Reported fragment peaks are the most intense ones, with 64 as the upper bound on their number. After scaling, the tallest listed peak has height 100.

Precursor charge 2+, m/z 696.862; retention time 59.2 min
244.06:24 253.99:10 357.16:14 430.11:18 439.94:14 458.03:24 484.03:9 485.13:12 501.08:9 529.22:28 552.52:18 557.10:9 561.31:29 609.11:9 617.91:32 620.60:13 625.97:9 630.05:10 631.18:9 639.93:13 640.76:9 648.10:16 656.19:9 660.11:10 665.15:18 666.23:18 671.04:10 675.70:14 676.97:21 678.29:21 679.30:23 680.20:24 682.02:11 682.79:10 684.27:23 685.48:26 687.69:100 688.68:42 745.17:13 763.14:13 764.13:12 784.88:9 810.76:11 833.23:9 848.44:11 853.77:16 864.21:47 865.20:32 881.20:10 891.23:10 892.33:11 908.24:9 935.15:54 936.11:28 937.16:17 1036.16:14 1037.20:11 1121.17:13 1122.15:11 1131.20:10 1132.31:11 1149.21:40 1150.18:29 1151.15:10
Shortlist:
1. ASLWATDYQLPK - confident, 99%
Molecular formula: C65H97N15O19; Calculated monoisotopic mass: 1391.7085 Da; Backbone bonds with an ion: 9 of 11; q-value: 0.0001; Neutral mass: 1391.709 Da; Order not fixed by the main ion series: A1-S2, P11-K12
Fragment ions: 244.06 is y2 or a3 | 253.99 is b3-H2O | 357.16 is y3 | 430.11 is a4 | 439.94 is b4-H2O | 458.03 is b4 | 485.13 is y4 | 501.08 is a5 | 529.22 is b5 | 561.31 is y9^2 | 617.91 is y10^2 | 630.05 is b6 or y5-H2O | 648.10 is y5 | 687.69 is p-H2O^2 | 745.17 is b7 | 763.14 is y6 | 864.21 is y7 | 865.20 is y7 iso1 | 908.24 is b8 | 935.15 is y8 | 936.11 is y8 iso1 | 1036.16 is b9 | 1037.20 is b9 iso1 | 1121.17 is y9 | 1132.31 is b10-NH3 | 1149.21 is b10 | 1150.18 is b10 iso1

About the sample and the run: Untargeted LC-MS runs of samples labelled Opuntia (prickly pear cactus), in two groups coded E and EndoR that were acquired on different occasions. Peptides were produced with trypsin as the protease. The data were collected using CID fragmentation. Fragment masses are of low resolution, good to about 0.5 m/z.